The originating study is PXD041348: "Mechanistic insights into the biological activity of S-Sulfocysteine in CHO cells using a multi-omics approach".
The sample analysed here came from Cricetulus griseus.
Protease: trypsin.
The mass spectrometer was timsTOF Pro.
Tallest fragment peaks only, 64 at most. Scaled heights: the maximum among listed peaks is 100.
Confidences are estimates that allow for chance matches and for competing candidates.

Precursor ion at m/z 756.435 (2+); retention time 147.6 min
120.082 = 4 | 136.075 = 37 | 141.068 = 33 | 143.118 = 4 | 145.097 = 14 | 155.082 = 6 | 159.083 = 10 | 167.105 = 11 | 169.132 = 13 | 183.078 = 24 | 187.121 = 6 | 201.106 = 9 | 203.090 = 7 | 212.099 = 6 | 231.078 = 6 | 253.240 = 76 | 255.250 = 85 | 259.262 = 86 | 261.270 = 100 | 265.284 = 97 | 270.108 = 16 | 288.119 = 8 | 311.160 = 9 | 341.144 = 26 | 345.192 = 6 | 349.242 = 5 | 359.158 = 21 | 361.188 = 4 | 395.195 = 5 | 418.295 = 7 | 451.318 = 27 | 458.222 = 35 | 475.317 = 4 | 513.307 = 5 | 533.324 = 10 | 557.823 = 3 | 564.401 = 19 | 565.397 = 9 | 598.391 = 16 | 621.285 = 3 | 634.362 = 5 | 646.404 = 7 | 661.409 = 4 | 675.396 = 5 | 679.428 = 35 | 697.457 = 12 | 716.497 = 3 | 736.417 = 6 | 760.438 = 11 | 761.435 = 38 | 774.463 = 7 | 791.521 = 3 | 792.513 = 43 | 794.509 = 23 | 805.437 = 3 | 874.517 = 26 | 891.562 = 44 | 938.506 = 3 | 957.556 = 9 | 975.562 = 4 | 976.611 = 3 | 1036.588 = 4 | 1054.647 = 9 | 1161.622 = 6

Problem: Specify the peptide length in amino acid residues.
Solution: 11 residues.

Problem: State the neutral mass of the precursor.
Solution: 1510.855 Da, found by subtracting 1.00728 from the m/z and multiplying the difference by 2.

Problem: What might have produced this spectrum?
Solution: (+42.01)-SASAVYVLDLK(+304.21)
Probability: 99%

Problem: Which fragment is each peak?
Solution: 451.318 is y1, 564.401 is y2, 679.428 is y3, 792.513 is y4, 1054.647 is y6, 288.119 is b3, 359.158 is b4, 458.222 is b5, 621.285 is b6, 183.078 is b2-H2O, 270.108 is b3-H2O, 341.144 is b4-H2O, 136.075 is immonium Y
Likely co-fragmented peptide: (+304.21)-LDLDLTADSQPPVFK(+304.21), charge 3, m/z 756.43; its peaks: 533.324 is b2, 646.404 is b3, 697.457 is y3, 761.435 is b4, 794.509 is y4, 874.517 is b5, 891.562 is y5, 975.562 is b6, 1161.622 is b8